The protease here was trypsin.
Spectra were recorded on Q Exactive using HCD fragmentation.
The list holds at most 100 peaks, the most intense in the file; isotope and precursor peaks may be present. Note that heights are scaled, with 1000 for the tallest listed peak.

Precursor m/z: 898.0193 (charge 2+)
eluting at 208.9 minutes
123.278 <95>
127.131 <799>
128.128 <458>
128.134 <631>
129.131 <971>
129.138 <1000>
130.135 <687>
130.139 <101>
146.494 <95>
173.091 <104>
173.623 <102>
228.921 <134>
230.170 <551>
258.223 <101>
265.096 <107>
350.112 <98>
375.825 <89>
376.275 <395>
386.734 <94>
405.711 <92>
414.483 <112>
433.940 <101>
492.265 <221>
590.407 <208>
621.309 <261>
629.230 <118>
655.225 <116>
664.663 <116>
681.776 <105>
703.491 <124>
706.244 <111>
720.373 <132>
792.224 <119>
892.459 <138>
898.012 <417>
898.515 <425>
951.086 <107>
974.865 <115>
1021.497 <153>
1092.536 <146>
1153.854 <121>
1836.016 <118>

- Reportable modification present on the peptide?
  Yes, the following: a TMT 6/10/11-plex tag on the N-terminus and a TMT 6/10/11-plex tag on K12.

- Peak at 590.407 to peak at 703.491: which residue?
  Measured gap 113.084 versus residue mass 113.084: a match to leucine or isoleucine (L/I).

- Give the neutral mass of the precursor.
  Evaluating 2 × (m/z − 1.00728) gives 1794.024 Da.

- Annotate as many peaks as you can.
  y1 = 376.275 | y3 = 590.407 | y4 = 703.491 | b2 = 492.265 | b3 = 621.309 | b4 = 720.373 | b6 = 892.459 | b7 = 1021.497 | b8 = 1092.536 | precursor^2 = 898.012 | intact tag = 230.170 | reporter = 127.131 | reporter = 128.128 | reporter = 128.134 | reporter = 129.131 | reporter = 129.138 | reporter = 130.135 | reporter = 130.139 | precursor^2 M+1 = 898.515

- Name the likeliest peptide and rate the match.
  (+229.16)-FDEVTAEAITLK(+229.16)
Estimated probability: 99%

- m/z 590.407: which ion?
  It is y3 at m/z 590.407: the last 3 residues (TLK), charge 1+.

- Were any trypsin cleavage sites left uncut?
  There are none.